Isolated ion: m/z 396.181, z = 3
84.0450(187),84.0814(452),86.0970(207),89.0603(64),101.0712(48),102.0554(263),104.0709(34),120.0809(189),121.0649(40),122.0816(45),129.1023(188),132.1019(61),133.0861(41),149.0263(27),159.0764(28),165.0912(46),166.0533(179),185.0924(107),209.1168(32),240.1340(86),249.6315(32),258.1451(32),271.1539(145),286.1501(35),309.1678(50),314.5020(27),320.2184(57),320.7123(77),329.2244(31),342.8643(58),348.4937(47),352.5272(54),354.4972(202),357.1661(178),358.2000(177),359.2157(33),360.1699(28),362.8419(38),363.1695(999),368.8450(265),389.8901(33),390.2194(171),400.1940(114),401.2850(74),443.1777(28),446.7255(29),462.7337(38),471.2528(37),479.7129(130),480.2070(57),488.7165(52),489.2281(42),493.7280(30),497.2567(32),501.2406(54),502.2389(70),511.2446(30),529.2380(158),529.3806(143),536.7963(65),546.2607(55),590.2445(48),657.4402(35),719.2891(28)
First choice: KEKEFEETM[Oxidation] - high
Matched intensity: 24% | Backbone bonds with an ion: 2 of 8 | Source protein: Dynactin subunit 1 (DCTN1, Q14203) | Protein positions: 1008-1016 | Observed mass: 1185.521 Da | Residues the ladder does not order: K1-E2, K3-T8
Annotation: imm(E-18) = 84.0450; imm(K-17) = 84.0814; imm(E) = 102.0554; imm(F) = 120.0809; b2-17^2+ = 121.0649; y1 = 166.0533; b2-18 = 240.1340; b4-17^2+ = 249.6315; b2 = 258.1451; b8-18^2+ = 502.2389; b8^2+ = 511.2446

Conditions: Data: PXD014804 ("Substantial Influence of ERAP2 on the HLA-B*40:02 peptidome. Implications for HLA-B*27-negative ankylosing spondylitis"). The analysed material came from Homo sapiens. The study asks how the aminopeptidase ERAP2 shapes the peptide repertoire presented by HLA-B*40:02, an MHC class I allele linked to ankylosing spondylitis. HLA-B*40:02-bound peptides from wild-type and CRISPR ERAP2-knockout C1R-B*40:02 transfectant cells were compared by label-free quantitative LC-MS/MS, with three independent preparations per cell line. Sample conditions: strain: HMy2.C1R transfected with HLA-B*40:02; material: B lymphoblastoid cells; extract: HLA class I-bound peptides (W6/32 immunoaffinity, acid elution). Digestion enzyme: none used. The measurements used Q Exactive as the mass spectrometer and HCD for fragmentation.